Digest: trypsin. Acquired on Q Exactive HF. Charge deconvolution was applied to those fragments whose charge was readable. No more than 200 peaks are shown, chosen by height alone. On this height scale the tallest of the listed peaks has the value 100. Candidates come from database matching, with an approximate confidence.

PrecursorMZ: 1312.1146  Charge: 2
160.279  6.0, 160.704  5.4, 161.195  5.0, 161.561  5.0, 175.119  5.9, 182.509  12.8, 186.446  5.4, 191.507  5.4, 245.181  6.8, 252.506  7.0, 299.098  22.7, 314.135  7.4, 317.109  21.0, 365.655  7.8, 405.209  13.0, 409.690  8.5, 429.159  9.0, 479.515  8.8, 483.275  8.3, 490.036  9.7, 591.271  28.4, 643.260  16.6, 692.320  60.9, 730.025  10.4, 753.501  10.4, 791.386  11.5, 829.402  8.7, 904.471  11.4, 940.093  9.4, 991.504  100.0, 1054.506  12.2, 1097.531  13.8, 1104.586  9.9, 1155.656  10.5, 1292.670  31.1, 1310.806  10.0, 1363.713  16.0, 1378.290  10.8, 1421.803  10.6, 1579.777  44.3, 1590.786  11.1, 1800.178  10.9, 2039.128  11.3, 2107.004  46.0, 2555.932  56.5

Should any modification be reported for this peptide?
No modification to report.

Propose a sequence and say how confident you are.
DNSISPESDVDTASTISLVTGETER (99%)

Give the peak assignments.
175.119 y1 | 299.098 b3-H2O | 314.135 internal SPE | 317.109 b3 | 405.209 y3 | 429.159 internal PESD | 591.271 y5 | 643.260 internal PESDVD | 692.320 y6 | 791.386 y7 | 904.471 y8 | 991.504 y9 | 1097.531 y21++ | 1104.586 y10 | 1292.670 y12 | 1363.713 y13 | 1579.777 y15 | 2107.004 y20

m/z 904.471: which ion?
The ion at m/z 904.471 is y8, corresponding to the last 8 residues (LVTGETER), charge 1+.

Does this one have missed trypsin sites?
There are none.

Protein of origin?
Centrosomal protein of 170 kDa (Cep170, Q6A065), residues 918 to 942.

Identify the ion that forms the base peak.
The signal at m/z 991.504 is annotated y9: the last 9 residues (SLVTGETER), charge 1+.